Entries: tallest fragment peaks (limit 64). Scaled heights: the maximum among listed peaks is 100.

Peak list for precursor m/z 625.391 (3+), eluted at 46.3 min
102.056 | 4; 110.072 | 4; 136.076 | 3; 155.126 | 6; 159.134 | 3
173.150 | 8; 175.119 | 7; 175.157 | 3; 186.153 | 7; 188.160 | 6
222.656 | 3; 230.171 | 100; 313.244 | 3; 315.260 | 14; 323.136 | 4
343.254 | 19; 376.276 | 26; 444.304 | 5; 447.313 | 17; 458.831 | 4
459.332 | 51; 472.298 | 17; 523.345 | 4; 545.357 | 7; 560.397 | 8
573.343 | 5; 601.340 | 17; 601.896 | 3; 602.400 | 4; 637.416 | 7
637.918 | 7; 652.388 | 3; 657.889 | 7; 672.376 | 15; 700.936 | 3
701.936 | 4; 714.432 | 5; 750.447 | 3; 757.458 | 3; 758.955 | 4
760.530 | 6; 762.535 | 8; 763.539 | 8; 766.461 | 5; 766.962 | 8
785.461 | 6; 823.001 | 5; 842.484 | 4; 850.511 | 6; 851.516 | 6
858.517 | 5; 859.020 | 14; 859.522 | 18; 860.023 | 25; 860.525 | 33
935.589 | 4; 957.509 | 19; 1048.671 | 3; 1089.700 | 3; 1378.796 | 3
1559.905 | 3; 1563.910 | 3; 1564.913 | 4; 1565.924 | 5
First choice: [TMT6plex]-LEQELK[TMT6plex]DLAK[TMT6plex]
How sure: 70%
Peaks accounted for:
* 102.056 = immonium E
* 230.171 = tag ion
* 315.260 = a1
* 343.254 = b1
* 376.276 = y1
* 444.304 = a2
* 447.313 = y2
* 472.298 = b2
* 560.397 = y3
* 657.889 = b7(2+)
* 701.936 = y8(2+)
* 714.432 = b8(2+)
* 757.458 = y9-H2O(2+)
* 766.461 = y9(2+)
* 766.962 = y9(2+) 13C
* 842.484 = b5

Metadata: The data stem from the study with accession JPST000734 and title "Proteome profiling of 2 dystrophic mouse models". The sample analysed here came from Mus musculus. Sample details: strain: C57BL/6 background; material: tibialis anterior muscle; health: mixed: healthy and Duchenne muscular dystrophy models; time: 16 weeks of age; multiplexed genotypes: wild type, mdx, mdx52 (3 mice each); fraction: IEF fraction 59. Protease: trypsin. Precursors were fragmented using HCD; instrument: Q Exactive.